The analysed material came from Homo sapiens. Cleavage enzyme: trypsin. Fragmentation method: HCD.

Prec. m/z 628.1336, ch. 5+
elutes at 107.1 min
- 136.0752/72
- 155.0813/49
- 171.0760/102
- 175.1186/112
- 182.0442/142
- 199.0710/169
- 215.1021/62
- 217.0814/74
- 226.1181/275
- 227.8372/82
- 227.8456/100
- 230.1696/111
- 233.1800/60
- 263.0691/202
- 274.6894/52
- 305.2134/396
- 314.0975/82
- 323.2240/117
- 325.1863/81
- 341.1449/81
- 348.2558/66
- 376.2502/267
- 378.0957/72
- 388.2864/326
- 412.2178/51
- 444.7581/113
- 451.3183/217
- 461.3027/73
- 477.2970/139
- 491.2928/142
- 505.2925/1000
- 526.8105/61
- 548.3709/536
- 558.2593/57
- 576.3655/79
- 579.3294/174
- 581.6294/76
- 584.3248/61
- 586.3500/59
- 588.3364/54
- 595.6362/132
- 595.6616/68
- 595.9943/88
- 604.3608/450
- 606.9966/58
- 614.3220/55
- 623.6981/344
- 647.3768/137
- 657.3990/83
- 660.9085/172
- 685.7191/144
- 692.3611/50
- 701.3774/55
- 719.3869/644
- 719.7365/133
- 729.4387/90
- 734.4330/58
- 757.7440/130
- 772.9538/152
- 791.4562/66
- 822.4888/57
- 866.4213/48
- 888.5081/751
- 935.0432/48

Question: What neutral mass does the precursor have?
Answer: Applying (m/z − 1.00728) × 5 yields 3135.632 Da.

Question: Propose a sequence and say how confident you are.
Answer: [TMTpro]-AEVDM[Oxidation]DTDAPQVSHK[TMTpro]PGGEPK[TMTpro] [99%]

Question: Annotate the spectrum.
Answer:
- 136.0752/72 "?"
- 155.0813/49 "PG internal"
- 171.0760/102 "?"
- 175.1186/112 "?"
- 182.0442/142 "?"
- 199.0710/169 "DT-H2O internal"
- 215.1021/62 "VD internal"
- 217.0814/74 "DT internal"
- 226.1181/275 "PQ internal"
- 227.8372/82 "?"
- 227.8456/100 "?"
- 230.1696/111 "?"
- 233.1800/60 "?"
- 263.0691/202 "DM[Oxidation] internal"
- 274.6894/52 "y2²⁺"
- 305.2134/396 "whole tag"
- 314.0975/82 "?"
- 323.2240/117 "?"
- 325.1863/81 "PQV internal"
- 341.1449/81 "PGGE internal"
- 348.2558/66 "a1"
- 376.2502/267 "b1"
- 378.0957/72 "DM[Oxidation]D internal"
- 388.2864/326 "?"
- 412.2178/51 "PQVS internal"
- 444.7581/113 "y6²⁺"
- 451.3183/217 "y1"
- 461.3027/73 "?"
- 477.2970/139 "a2"
- 491.2928/142 "?"
- 505.2925/1000 "b2"
- 526.8105/61 "?"
- 548.3709/536 "y2"
- 558.2593/57 "?"
- 576.3655/79 "a3"
- 579.3294/174 "?"
- 581.6294/76 "?"
- 584.3248/61 "?"
- 586.3500/59 "b3-H2O"
- 588.3364/54 "?"
- 595.6362/132 "?"
- 595.6616/68 "?"
- 595.9943/88 "?"
- 604.3608/450 "b3"
- 606.9966/58 "?"
- 614.3220/55 "?"
- 623.6981/344 "y12³⁺"
- 647.3768/137 "y13³⁺"
- 657.3990/83 "SHK[TMTpro] internal"
- 660.9085/172 "y7²⁺"
- 685.7191/144 "y14³⁺"
- 692.3611/50 "?"
- 701.3774/55 "b4-H2O"
- 719.3869/644 "b4"
- 719.7365/133 "?"
- 729.4387/90 "y8²⁺"
- 734.4330/58 "y4"
- 757.7440/130 "y16³⁺"
- 772.9538/152 "y9²⁺"
- 791.4562/66 "y5"
- 822.4888/57 "y10²⁺"
- 866.4213/48 "b5"
- 888.5081/751 "y6"
- 935.0432/48 "y12²⁺"